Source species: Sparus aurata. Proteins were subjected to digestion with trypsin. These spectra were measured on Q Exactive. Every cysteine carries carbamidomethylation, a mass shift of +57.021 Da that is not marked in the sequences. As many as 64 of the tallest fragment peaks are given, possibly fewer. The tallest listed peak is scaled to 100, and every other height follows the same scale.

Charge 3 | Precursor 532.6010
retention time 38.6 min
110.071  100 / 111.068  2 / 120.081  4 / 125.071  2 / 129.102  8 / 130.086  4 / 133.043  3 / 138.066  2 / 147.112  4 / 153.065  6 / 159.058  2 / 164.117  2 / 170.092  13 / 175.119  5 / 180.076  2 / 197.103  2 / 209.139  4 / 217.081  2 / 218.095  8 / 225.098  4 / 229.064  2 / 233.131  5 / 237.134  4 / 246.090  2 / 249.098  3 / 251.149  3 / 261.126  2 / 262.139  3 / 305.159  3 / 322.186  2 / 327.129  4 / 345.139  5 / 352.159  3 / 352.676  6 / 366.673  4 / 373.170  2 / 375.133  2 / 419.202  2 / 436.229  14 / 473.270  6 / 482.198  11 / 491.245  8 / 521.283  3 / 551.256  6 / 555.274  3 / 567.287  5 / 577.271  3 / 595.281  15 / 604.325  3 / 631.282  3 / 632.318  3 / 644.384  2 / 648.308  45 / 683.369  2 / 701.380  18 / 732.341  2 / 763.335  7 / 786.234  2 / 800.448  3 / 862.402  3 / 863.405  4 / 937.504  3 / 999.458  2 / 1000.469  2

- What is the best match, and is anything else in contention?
  NMEGVQHVPLTQDK - firm, 99%

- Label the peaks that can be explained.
  110.071 (imm H) | 129.102 (y1-H2O) | 130.086 (y1-NH3) | 147.112 (y1) | 209.139 (internal-HV-CO) | 218.095 (a2) | 229.064 (b2-NH3) | 237.134 (internal-HV) | 246.090 (b2) | 262.139 (y2) | 327.129 (internal-TQD-H2O) | 345.139 (internal-TQD) | 373.170 (y3-NH3) | 375.133 (b3) | 491.245 (y4) | 555.274 (internal-PLTQD) | 595.281 (b11-NH3 2+) | 604.325 (y5) | 683.369 (y6-H2O) | 701.380 (y6) | 800.448 (y7) | 937.504 (y8)
Probable co-eluting peptide: HSEQIHVDPDNFR (3+), giving 175.119 (y1) | 225.098 (b2) | 322.186 (y2) | 436.229 (y3) | 482.198 (b4) | 551.256 (y4) | 648.308 (y5) | 732.341 (b6) | 763.335 (y6) | 862.402 (y7) | 999.458 (y8)